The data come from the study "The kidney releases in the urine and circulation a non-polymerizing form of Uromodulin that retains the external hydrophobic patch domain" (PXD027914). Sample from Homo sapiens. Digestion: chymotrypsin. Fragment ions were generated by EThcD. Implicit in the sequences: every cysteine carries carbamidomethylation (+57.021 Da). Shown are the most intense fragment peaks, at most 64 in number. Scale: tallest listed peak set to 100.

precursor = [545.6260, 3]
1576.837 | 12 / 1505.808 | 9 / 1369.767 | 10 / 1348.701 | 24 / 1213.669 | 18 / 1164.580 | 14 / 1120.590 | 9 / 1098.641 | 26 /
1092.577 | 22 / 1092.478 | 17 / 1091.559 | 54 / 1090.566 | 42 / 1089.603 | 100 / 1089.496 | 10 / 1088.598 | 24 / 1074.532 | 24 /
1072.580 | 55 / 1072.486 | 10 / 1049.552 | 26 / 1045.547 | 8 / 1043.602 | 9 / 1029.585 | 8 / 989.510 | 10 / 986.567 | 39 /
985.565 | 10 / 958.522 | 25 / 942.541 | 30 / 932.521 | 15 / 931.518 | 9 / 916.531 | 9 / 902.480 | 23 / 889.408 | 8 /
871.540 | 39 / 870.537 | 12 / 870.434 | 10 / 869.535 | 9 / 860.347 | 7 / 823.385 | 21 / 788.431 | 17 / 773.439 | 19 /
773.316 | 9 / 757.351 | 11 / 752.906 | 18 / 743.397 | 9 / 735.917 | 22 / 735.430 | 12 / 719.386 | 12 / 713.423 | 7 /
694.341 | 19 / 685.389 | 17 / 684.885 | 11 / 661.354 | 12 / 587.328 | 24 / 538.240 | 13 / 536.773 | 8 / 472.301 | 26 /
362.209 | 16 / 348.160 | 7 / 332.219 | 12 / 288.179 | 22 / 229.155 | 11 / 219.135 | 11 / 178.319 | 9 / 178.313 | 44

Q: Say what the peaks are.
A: 538.240 -> z4 | 694.341 -> z5 +R | 823.385 -> z6 +E | 1049.552 -> z8 +LI | 1164.580 -> z9 +D | 1348.701 -> z11 +LA | 752.906 -> z12^2+ +R | 288.179 -> c2 +NR | 472.301 -> c4 +LA | 587.328 -> c5 +D | 942.541 -> c8 +LIE | 1098.641 -> c9 +R | 1213.669 -> c10 +D | 1369.767 -> c11 +R | 685.389 -> c11^2+ | 735.917 -> c12^2+ +T | 1505.808 -> z12+H | 219.135 -> b4-H2O^2+

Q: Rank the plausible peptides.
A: NRLADLIERDRTY
Match confidence: near certain
Not ruled out: none found

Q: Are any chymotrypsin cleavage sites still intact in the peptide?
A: Yes, 2: after L3 and L6.